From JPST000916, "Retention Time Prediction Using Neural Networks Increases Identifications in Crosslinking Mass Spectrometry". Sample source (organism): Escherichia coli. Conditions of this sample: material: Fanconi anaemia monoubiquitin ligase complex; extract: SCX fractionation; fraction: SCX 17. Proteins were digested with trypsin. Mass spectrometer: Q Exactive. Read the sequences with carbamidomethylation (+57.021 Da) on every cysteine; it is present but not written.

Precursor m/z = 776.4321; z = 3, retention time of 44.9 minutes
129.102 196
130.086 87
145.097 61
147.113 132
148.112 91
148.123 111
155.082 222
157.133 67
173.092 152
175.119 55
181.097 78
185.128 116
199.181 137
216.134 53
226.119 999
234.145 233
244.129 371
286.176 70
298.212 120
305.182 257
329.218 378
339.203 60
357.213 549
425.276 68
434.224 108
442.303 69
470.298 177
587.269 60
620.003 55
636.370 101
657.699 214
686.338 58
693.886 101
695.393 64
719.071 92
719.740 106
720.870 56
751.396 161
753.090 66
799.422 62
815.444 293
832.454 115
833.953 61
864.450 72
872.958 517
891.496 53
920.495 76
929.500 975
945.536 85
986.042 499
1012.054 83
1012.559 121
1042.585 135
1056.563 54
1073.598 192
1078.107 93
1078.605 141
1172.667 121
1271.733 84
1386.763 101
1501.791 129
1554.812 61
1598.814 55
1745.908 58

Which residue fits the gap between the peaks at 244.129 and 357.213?
It works out to 113.084, which fits leucine or isoleucine (L/I) (residue mass 113.084).

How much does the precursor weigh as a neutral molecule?
M = (m/z − 1.00728) × 3 = 2326.274 Da.

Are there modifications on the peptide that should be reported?
No.

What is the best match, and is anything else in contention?
* ATALILDKDDVVQLREIEASK, probability 0.99

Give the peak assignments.
y1-18 at 129.10 | y1-17 at 130.09 | a2 at 145.10 | y1 at 147.11 | b2-18 at 155.08 | internal AL-28 at 157.13 | b2 at 173.09 | internal AL at 185.13 | a3 at 216.13 | b3-18 at 226.12 | y2 at 234.15 | b3 at 244.13 | internal TAL at 286.18 | internal ALI at 298.21 | y3 at 305.18 | a4 at 329.22 | b4-18 at 339.20 | b4 at 357.21 | y4 at 434.22 | a5 at 442.30 | b5 at 470.30 | y11^2 at 636.37 | y12^2 at 693.89 | y18^3 at 695.39 | y19^3 at 719.07 | y13^2 at 751.40 | y14^2 at 815.44 | y7 at 832.45 | y15-17^2 at 864.45 | y15^2 at 872.96 | y16-18^2 at 920.50 | y16^2 at 929.50 | y8 at 945.54 | y17^2 at 986.04 | b18^2 at 1012.05 | b18^2 isotope at 1012.56 | y18^2 at 1042.59 | b10 at 1056.56 | y9 at 1073.60 | y19^2 at 1078.11 | y19^2 isotope at 1078.61 | y10 at 1172.67 | y11 at 1271.73 | y12 at 1386.76 | y13 at 1501.79